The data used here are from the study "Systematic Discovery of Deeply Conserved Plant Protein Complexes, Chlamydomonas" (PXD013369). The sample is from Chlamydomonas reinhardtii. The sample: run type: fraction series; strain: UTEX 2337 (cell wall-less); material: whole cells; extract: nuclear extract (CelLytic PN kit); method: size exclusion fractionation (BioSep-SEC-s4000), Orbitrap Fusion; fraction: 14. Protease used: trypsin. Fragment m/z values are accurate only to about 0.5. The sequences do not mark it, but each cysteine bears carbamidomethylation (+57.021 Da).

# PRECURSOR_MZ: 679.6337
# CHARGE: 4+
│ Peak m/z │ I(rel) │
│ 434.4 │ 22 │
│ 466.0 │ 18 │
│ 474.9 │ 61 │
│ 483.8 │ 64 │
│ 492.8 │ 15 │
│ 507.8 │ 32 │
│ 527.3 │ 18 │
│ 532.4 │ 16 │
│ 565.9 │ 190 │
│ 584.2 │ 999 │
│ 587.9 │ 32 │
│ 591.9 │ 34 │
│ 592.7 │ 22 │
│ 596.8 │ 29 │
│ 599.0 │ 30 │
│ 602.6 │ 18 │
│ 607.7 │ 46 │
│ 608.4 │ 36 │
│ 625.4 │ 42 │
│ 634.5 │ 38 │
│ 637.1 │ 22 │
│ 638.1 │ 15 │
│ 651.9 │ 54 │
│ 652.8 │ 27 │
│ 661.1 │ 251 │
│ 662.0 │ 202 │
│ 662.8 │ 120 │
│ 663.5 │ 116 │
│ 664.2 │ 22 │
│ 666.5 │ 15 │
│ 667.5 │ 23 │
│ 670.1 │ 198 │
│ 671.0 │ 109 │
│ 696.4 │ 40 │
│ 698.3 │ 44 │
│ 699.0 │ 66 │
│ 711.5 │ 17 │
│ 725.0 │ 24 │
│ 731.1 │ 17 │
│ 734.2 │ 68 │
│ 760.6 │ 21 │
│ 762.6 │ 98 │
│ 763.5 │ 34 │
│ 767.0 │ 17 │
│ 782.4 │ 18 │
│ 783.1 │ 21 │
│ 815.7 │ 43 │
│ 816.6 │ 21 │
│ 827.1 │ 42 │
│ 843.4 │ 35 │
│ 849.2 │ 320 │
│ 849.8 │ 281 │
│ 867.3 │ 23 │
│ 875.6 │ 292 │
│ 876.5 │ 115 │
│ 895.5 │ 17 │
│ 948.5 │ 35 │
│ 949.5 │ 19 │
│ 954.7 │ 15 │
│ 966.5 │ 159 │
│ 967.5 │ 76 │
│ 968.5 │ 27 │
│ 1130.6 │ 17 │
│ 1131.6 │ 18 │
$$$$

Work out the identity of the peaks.
584.2 = y18+++ | 849.2 = y26+++ | 875.6 = y18++ | 661.1 = b14++ | 966.5 = b10 | 762.6 = y16++ | 827.1 = y17++ | 696.4 = b15++ | 948.5 = b10-H2O | 760.6 = b17++ | 949.5 = b10-H2O isotope

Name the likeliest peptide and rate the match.
* AVTVRPSPSAPEGAAGAVLPLKEVATAR (0.99)